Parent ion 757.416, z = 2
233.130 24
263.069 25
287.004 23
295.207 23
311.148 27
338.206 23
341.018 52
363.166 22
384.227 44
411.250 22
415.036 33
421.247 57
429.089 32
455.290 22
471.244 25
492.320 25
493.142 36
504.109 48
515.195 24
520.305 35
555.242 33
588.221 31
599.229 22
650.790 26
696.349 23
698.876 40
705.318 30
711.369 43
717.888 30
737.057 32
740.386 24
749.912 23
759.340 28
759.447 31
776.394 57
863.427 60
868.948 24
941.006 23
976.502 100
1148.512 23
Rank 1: (pyro)-QLITVLSPLEFDR (0.90)
Modifications: cyclisation to pyroglutamate on the N-terminus; Calculated mass: 1512.8188 Da; Residues the ladder does not order: Q1-I3, T4-V5, P8-R13
Matched peaks:
y6	776.394
y7	863.427
y8	976.502
b3	338.206
b4-H2O	421.247
b5-H2O	520.305

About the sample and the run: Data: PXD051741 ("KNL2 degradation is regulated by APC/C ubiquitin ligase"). Sample source (organism): Arabidopsis thaliana. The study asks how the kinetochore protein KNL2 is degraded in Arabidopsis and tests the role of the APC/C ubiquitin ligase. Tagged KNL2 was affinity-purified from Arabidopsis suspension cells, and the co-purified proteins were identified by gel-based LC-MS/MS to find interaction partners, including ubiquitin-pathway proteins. Sample conditions: extract: IgG bead affinity purification, in-gel tryptic digest. Proteins were cut into peptides with trypsin. The peptides were measured on maXis.